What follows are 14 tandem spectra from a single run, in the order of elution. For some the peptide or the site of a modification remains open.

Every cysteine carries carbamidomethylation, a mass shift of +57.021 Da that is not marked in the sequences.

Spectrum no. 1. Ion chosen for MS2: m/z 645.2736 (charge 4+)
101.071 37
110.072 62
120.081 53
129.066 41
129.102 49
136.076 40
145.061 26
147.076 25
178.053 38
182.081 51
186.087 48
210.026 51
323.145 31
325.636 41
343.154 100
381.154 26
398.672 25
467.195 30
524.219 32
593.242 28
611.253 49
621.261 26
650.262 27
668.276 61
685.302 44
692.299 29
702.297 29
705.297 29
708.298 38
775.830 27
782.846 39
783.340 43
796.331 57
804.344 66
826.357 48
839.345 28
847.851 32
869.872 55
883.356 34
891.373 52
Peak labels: y1 at 182.081; y5 at 621.261; y6 at 708.298; y12++ at 702.297; y13++ at 775.830; y14++ at 804.344; y15++ at 847.851; y16++ at 891.373; b2 at 186.087; b3 at 323.145; b5 at 467.195; b6 at 524.219; b7 at 611.253; b8 at 668.276; b9 at 796.331; b9++ at 398.672; b10 at 883.356; y15-NH3++ at 839.345; b7-H2O at 593.242; b8-H2O at 650.262; b8-H2O++ at 325.636; int(GS) at 145.061; Imm-Q at 101.071; Imm-H at 110.072; Imm-F at 120.081; Imm-Y at 136.076
Proposed sequence: GQHGSGSGQSSGFGQ[+0.9840]HESRSHQSSY via the M+1 peak
Certainty: 65%
Lower-ranked matches: GQHGSGSGQSSGFGQHESRSHQ[+0.9840]SSY via the M+1 peak (prob. 25%)

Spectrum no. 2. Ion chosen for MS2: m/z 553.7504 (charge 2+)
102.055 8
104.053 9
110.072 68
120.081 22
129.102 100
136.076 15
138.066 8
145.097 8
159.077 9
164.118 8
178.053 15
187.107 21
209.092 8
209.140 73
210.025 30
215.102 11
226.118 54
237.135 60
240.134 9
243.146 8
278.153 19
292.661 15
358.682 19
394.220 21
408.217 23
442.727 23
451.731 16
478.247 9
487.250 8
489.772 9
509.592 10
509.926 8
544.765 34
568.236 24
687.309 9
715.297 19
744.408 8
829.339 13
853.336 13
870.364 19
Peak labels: y2 at 278.153; y7 at 870.364; b2 at 237.135; b5 at 568.236; b6 at 715.297; b7 at 829.339; y7-NH3 at 853.336; a2 at 209.140; a6 at 687.309; Imm-E at 102.055; Imm-M at 104.053; Imm-H at 110.072; Imm-F at 120.081
Proposed sequence: HVSEDFNKM
Certainty: 99%
Lower-ranked matches: none

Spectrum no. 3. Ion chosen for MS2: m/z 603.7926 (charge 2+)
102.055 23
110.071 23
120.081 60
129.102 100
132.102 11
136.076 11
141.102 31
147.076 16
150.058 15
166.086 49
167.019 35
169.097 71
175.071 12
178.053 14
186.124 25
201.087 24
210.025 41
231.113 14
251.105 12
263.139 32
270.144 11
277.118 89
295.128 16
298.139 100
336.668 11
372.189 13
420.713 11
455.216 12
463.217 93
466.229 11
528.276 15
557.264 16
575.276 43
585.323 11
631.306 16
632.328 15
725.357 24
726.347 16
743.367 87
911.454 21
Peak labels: y1 at 166.086; y2 at 295.128; y4 at 463.217; y6 at 631.306; b2 at 175.071; b6 at 575.276; b7++ at 336.668; b8 at 743.367; b8++ at 372.189; b9++ at 420.713; b10 at 911.454; y2-H2O at 277.118; b6-H2O at 557.264; b8-H2O at 725.357; a2 at 147.076; int(PA-CO) at 141.102; int(PA) at 169.097; int(GK) at 186.124; int(AE) at 201.087; int(PAE) at 298.139; int(PAPAE) at 466.229; Imm-E at 102.055; Imm-F at 120.081
Proposed sequence: SSGKSQPAPAEF via the M+1 peak
Certainty: 99%
Lower-ranked matches: none

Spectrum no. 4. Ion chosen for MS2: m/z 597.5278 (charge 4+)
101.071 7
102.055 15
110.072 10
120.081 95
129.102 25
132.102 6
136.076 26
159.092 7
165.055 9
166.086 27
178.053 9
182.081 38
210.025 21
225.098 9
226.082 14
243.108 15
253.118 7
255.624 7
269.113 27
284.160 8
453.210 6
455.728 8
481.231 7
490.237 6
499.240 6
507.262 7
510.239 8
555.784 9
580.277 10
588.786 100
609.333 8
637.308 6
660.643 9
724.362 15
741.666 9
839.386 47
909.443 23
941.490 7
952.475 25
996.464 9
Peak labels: y1 at 166.086; b4 at 510.239; b4++ at 255.624; b9++ at 455.728; b10++ at 499.240; b11++ at 555.784; b12++ at 637.308; b10-H2O++ at 490.237; Imm-E at 102.055; Imm-H at 110.072; Imm-F at 120.081; Imm-Y at 136.076
Proposed sequence: TRHN[+0.9840]GTGGKSIYGEKFEDENF
Certainty: 85%
Lower-ranked matches: none of these (prob. 15%)

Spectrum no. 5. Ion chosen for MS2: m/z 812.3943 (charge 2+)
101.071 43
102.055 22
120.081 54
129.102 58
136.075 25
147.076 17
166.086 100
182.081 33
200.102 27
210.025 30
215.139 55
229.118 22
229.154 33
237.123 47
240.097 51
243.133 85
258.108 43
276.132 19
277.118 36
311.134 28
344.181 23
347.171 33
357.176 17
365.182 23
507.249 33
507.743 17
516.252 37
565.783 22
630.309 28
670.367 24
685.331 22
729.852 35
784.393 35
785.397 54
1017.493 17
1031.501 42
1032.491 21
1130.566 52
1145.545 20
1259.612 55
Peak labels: y1 at 166.086; y2 at 237.123; y3 at 365.182; b2 at 243.133; b3 at 344.181; b10 at 1031.501; b10++ at 516.252; b11 at 1130.566; b11++ at 565.783; b12 at 1259.612; b12++ at 630.309; b14++ at 729.852; y3-H2O at 347.171; b10-H2O++ at 507.249; b10-NH3++ at 507.743; b13-H2O++ at 685.331; a2 at 215.139; int(QA) at 200.102; int(VE) at 229.118; int(EQ-H2O) at 240.097; int(EQ) at 258.108; int(VEQ) at 357.176; Imm-Q at 101.071; Imm-E at 102.055; Imm-F at 120.081
Proposed sequence: LETSAKNATN[+0.9840]VEQAF
Certainty: 55%
Lower-ranked matches: LETSAKN[+0.9840]ATNVEQAF (prob. 35%)
The peaks do not settle the modification site.

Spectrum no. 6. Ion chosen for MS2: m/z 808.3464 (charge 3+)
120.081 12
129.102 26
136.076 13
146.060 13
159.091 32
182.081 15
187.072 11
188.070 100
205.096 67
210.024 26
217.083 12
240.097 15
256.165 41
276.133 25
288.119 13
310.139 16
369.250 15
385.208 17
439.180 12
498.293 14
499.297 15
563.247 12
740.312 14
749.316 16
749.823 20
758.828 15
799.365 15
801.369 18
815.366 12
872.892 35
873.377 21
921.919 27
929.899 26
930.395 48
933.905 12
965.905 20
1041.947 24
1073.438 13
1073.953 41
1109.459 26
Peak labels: y1 at 205.096; y2 at 276.133; y5 at 563.247; b7 at 801.369; b13++ at 758.828; b14++ at 815.366; b15++ at 872.892; b16++ at 930.395; b17++ at 965.905; b19++ at 1073.953; b20++ at 1109.459; b13-H2O++ at 749.823; int(DA) at 187.072; int(TD) at 217.083; int(DAT) at 288.119; Imm-W at 159.091
Proposed sequence: SDREEIAHN[+0.9840]M[+15.9949]QSTLDDATDAW via the M+1 peak
Certainty: 65%
Lower-ranked matches: SDREEIAHNM[+15.9949]Q[+0.9840]STLDDATDAW via the M+1 peak (prob. 25%)

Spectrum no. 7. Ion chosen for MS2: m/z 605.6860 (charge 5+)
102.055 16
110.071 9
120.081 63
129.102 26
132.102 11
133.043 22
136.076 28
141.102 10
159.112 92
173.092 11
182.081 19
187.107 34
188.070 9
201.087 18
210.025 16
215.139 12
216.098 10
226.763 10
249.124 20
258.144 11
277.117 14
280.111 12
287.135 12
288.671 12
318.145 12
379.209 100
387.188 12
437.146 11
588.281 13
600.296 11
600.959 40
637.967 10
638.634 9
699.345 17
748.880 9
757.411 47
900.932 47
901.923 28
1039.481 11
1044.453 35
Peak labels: y1 at 182.081; y6 at 757.411; y6++ at 379.209; y15++ at 900.932; y15+++ at 600.959; b2 at 187.107; b3 at 258.144; b4 at 387.188; a2 at 159.112; int(AE-CO) at 173.092; int(AE) at 201.087; int(IT) at 215.139; int(TN) at 216.098; int(FE-CO) at 249.124; int(FE) at 277.117; int(TNA) at 287.135; int(CFE) at 437.146; Imm-E at 102.055; Imm-H at 110.071; Imm-F at 120.081; Imm-C(cam) at 133.043; Imm-Y at 136.076
Proposed sequence: SVAEITNACFEPANQMVKCDPRHGKY via the M+2 peak
Certainty: 60%
Lower-ranked matches: none of these (prob. 40%)

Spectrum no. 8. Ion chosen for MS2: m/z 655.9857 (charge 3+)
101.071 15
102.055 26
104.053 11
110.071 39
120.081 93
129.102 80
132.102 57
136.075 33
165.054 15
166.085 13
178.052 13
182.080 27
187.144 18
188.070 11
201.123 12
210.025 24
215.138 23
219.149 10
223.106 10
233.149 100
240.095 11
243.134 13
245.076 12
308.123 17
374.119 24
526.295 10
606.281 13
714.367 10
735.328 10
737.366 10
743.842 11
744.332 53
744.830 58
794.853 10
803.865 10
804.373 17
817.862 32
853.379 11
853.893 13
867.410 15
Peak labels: y1 at 132.102; y2 at 233.149; b2 at 245.076; b3 at 374.119; b13++ at 744.332; b14++ at 817.862; y2-H2O at 215.138; b13-H2O++ at 735.328; a1 at 102.055; int(VT) at 201.123; int(EI) at 243.134; Imm-F at 120.081; b13++ 13C at 744.830
Proposed sequence: EDEINKRTAAEN[+0.9840]DFVTL
Certainty: 50%
Lower-ranked matches: EDEIN[+0.9840]KRTAAENDFVTL (prob. 35%); none of these (prob. 15%)
The peaks do not settle the modification site.

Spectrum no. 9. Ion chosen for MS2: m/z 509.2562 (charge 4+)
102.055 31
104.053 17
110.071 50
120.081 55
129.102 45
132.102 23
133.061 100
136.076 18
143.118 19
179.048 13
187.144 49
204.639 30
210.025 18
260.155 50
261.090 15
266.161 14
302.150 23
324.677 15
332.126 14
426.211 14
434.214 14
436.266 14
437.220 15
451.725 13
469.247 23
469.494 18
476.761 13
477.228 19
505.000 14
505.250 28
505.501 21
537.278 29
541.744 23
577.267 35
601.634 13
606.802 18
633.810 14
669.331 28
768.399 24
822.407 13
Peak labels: y1 at 133.061; y4 at 426.211; y6 at 669.331; y7 at 768.399; y9++ at 476.761; y11++ at 606.802; b2 at 266.161; b4 at 436.266; b7 at 822.407; b8++ at 477.228; b9++ at 541.744; b10++ at 577.267; b11++ at 633.810; b16+++ at 601.634; precursor-NH3++++ at 505.000; int(EM) at 261.090; int(MEA) at 332.126; Imm-E at 102.055; Imm-M at 104.053; Imm-H at 110.071; precursor-NH3++++ 13C at 505.250; precursor-NH3++++ 13C2 at 505.501
Proposed sequence: HKGIQEEMEALVKDHGVN
Certainty: 99%
Lower-ranked matches: none

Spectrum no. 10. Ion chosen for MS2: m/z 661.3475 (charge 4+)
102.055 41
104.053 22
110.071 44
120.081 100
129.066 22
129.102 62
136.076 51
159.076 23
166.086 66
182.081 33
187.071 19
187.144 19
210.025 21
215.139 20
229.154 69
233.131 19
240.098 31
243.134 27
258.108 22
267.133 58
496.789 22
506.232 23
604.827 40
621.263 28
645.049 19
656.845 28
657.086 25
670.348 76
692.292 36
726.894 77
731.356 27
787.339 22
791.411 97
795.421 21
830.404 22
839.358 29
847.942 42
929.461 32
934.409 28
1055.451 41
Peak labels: y1 at 166.086; y9++ at 496.789; y11++ at 604.827; y12++ at 670.348; y13++ at 726.894; y14++ at 791.411; y15++ at 847.942; y21+++ at 795.421; b2 at 258.108; b2-H2O at 240.098; b7-H2O at 830.404; b8-H2O at 929.461; a1 at 102.055; precursor-NH3++++ at 656.845; int(IE-CO) at 215.139; int(IE) at 243.134; Imm-M at 104.053; Imm-F at 120.081; Imm-Y at 136.076
Proposed sequence: EQYGKIEVIEIMTDRGSGKKRGF via the M+1 peak
Certainty: 90%
Lower-ranked matches: none

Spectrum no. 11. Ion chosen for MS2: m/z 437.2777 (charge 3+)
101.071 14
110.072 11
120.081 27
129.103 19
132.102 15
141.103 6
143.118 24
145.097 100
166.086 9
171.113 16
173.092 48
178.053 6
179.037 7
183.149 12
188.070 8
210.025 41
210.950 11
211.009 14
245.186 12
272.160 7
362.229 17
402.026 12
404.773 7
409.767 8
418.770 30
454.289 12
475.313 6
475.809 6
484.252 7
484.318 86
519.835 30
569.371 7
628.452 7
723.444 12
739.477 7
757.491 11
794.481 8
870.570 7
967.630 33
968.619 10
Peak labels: y1 at 132.102; y2 at 245.186; y5 at 628.452; y6 at 757.491; y7 at 870.570; y8 at 967.630; y8++ at 484.318; y9++ at 519.835; y10++ at 569.371; b2 at 173.092; b3 at 272.160; y6-H2O at 739.477; y8-H2O++ at 475.313; y8-NH3++ at 475.809; a2 at 145.097; int(AV-CO) at 143.118; int(AV) at 171.113
Proposed sequence: TAVAPIERVKLL
Certainty: 99%
Lower-ranked matches: none

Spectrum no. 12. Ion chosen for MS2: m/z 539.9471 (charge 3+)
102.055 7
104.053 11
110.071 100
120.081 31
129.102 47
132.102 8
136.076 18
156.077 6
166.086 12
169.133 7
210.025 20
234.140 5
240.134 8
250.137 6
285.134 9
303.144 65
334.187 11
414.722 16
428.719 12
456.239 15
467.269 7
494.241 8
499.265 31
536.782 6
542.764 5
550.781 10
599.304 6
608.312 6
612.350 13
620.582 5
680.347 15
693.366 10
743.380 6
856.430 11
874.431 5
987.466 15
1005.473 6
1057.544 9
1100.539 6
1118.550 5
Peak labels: y1 at 166.086; y2 at 303.144; y4 at 499.265; y4++ at 250.137; y5 at 612.350; y6 at 743.380; y11++ at 680.347; b7 at 874.431; b8 at 1005.473; b9 at 1118.550; b10++ at 608.312; y2-H2O at 285.134; b2-H2O at 240.134; b4-H2O at 467.269; b4-H2O++ at 234.140; b6-H2O at 693.366; b7-H2O at 856.430; b7-H2O++ at 428.719; b8-H2O at 987.466; b8-H2O++ at 494.241; b9-H2O at 1100.539; b9-H2O++ at 550.781; b10-H2O++ at 599.304; a1 at 102.055; int(PVH) at 334.187; Imm-M at 104.053; Imm-H at 110.071; Imm-F at 120.081; Imm-Y at 136.076
Proposed sequence: EKARPEYMLPVHF via the M+1 peak
Certainty: 99%
Lower-ranked matches: none

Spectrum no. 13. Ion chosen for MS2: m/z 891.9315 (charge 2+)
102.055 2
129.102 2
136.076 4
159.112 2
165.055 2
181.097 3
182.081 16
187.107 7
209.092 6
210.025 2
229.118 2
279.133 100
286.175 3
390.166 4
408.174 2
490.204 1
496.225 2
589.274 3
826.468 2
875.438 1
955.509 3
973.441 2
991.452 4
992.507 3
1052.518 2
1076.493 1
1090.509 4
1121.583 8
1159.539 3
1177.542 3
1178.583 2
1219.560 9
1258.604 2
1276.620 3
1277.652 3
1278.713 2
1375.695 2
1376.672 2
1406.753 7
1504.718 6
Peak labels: y1 at 182.081; y2 at 279.133; y3 at 408.174; b2 at 187.107; b3 at 286.175; b10 at 1076.493; b11 at 1177.542; b11++ at 589.274; b12 at 1276.620; b13 at 1375.695; b14 at 1504.718; y3-H2O at 390.166; b11-H2O at 1159.539; b12-H2O at 1258.604; b14-H3PO4 at 1406.753; a2 at 159.112; int(VE) at 229.118; int(PS[+79.9663]PK) at 490.204; Imm-E at 102.055; Imm-Y at 136.076
Proposed sequence: SVVPS[+79.9663]PKVSDTVVEPY
Certainty: 60%
Lower-ranked matches: SVVPSPKVS[+79.9663]DTVVEPY (prob. 20%); none of these (prob. 20%)
The peaks do not settle the modification site.

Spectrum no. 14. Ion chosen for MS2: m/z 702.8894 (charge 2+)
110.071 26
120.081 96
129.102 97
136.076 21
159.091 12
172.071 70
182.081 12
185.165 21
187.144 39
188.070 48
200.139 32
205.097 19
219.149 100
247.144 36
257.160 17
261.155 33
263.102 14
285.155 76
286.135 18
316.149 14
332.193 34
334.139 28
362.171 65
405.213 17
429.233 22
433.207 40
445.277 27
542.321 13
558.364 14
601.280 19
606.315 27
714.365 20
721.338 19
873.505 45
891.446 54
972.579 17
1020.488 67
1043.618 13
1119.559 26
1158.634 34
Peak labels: y2 at 261.155; y3 at 332.193; y4 at 445.277; y5 at 558.364; y8 at 873.505; y9 at 972.579; y10 at 1043.618; y11 at 1158.634; b2 at 247.144; b3 at 362.171; b4 at 433.207; a2 at 219.149; a4 at 405.213; int(VTD) at 316.149; int(FDA) at 334.139; int(TDVI) at 429.233; Imm-F at 120.081
Proposed sequence: VFDAVTDVIIAKN
Certainty: 99%
Lower-ranked matches: none

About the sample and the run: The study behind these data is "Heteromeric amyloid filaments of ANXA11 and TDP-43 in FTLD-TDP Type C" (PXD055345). The analysed material came from Homo sapiens. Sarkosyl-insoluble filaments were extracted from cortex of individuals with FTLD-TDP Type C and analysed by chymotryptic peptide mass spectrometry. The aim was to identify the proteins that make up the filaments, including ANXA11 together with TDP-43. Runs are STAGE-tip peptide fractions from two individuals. Sarkosyl-insoluble filaments, HFIP disassembly, urea, reduction/alkylation, chymotrypsin digestion, STAGE-tip fractionation (5-60% MeCN), nanoLC C18, Q Exactive Plus, DDA top15. Sample conditions: material: prefrontal cortex, sarkosyl-insoluble filament extract; clinical group: FTLD-TDP type C; extract: sarkosyl-insoluble, chymotrypsin digest; fraction: 1. The enzyme used for digestion was chymotrypsin. Instrument: Q Exactive Plus, HCD.